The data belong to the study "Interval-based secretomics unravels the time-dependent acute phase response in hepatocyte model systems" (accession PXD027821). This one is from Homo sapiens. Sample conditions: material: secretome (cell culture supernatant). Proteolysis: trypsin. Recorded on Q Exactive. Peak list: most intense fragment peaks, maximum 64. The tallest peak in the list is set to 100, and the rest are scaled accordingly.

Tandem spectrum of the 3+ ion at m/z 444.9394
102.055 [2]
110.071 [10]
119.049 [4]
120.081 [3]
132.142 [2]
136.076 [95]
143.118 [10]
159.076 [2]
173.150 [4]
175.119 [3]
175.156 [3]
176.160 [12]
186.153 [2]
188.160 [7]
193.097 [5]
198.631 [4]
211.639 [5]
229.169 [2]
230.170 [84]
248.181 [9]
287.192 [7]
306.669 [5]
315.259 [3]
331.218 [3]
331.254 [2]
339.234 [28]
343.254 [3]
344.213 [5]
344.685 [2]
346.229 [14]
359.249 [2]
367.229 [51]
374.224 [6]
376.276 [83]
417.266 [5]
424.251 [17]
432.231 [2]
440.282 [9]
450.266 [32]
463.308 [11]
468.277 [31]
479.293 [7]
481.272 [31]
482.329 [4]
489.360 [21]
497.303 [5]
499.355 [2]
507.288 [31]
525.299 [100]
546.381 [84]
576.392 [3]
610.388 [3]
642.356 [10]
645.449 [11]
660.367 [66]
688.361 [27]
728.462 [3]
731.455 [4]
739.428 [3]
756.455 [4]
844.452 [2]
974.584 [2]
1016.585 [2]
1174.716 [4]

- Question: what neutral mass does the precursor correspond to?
  In daltons, 1331.796, from (m/z − 1.00728) × 3.

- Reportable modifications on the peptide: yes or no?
  Yes. To be listed: a TMT 6/10/11-plex tag on the N-terminus and a TMT 6/10/11-plex tag on K8.

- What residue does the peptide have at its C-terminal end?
  Lysine (K)

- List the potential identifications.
  1. [+229.1629]-HTGYVGLK[+229.1629] (confidence 99%)

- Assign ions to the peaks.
  imm H 110.071; imm Y 136.076; TG internal 159.076; whole tag 230.170; a1 339.234; b4++ 344.685; y1-NH3 359.249; b1 367.229; y1 376.276; a2 440.282; b2-H2O 450.266; b2 468.277; y2 489.360; a3 497.303; b3-H2O 507.288; b3 525.299; y3 546.381; y4 645.449; a4 660.367; b4 688.361; b6 844.452

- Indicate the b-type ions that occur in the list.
  b1, b2, b3, b4 and b6.

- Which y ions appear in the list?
  y1, y2, y3 and y4.

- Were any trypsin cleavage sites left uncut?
  No site was missed.

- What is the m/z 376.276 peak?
  For m/z 376.276, the assignment is y1: the last residue (K), charge 1+.